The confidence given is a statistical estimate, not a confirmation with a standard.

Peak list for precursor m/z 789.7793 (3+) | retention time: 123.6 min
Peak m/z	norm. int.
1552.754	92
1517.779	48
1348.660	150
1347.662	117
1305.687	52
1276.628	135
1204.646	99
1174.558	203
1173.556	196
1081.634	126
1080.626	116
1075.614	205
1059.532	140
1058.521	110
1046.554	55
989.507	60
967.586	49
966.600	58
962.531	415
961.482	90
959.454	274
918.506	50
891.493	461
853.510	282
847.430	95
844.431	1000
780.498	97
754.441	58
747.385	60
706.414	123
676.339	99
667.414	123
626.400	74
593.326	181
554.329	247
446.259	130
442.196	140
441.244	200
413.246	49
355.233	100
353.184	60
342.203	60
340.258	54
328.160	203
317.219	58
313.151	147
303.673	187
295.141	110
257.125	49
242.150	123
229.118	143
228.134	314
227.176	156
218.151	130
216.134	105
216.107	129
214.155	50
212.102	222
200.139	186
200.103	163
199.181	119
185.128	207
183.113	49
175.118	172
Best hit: AQQLLILAPNTELAGQIFEVAK (confident)
Mods: none | Formula: C108H179N27O32 | Mass error: -2.1 ppm | Matched intensity: 39% | Bonds covered: 15 of 21 | Protein match: RNA helicase (SMU_1388, Q8DTF9) | Precursor neutral mass: 2366.316 Da | Order not shown by the fragments: A1-Q2, A8-T11, G15-Q16, A21-K22
Annotated peaks:
b2 200.103
y2-18 200.139
y2 218.151
internal LAG 242.150
internal AGQ 257.125
internal PNT-18 295.141
internal PNT 313.151
y3 317.219
b3 328.160
internal LLI 340.258
internal QLL 355.233
b4 441.244
internal PNTE 442.196
y4 446.259
b5 554.329
y5 593.326
b6 667.414
y6 706.414
b7 780.498
y8 891.493
y9 962.531
y10 1075.614
y11 1204.646

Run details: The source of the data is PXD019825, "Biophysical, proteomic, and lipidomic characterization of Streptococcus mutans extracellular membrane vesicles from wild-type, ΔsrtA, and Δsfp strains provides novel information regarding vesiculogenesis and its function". The sample derives from Streptococcus mutans serotype C. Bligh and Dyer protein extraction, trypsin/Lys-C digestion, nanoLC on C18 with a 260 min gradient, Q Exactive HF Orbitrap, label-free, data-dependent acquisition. Sample details: material: cytoplasmic membrane; medium: Terleckyj defined medium; genotype: wild type. The proteins had been digested by trypsin. Instrument: Q Exactive HF.